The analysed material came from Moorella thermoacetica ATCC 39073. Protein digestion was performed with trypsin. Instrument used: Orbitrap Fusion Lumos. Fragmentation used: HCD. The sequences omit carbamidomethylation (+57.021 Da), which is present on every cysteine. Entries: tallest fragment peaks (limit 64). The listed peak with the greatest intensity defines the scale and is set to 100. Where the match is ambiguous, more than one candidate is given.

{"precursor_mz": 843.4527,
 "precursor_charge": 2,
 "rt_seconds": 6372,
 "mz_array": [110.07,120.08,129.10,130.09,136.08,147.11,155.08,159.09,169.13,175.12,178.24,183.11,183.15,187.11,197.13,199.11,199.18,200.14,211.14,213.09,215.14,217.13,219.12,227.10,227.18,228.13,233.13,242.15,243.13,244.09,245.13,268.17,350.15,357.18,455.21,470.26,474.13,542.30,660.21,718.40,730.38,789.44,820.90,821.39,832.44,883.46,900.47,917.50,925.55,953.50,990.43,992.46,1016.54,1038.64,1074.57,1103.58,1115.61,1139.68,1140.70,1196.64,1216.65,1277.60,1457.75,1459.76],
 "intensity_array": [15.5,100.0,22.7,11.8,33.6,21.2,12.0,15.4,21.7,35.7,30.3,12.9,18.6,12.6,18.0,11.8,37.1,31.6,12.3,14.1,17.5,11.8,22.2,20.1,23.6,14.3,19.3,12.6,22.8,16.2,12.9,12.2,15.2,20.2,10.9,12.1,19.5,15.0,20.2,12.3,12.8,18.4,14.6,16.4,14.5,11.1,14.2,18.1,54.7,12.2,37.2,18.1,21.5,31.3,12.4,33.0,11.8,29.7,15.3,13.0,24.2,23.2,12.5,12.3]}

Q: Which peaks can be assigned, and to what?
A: 147.11 y1 +K | 718.40 y6 | 789.44 y7 +A | 917.50 y8 +Q | 1103.58 y9 +W | 1459.76 y12 +ENL | 730.38 y12++ | 227.18 b2 +LL | 470.26 b4 +EN | 129.10 y1-H2O | 130.09 y1-NH3 | 900.47 y8-NH3 | 199.18 a2 | 357.18 int(LEN) | 159.09 imm W

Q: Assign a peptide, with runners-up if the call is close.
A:
* LLENLWQATLELDK 0.90

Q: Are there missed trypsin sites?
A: No, none.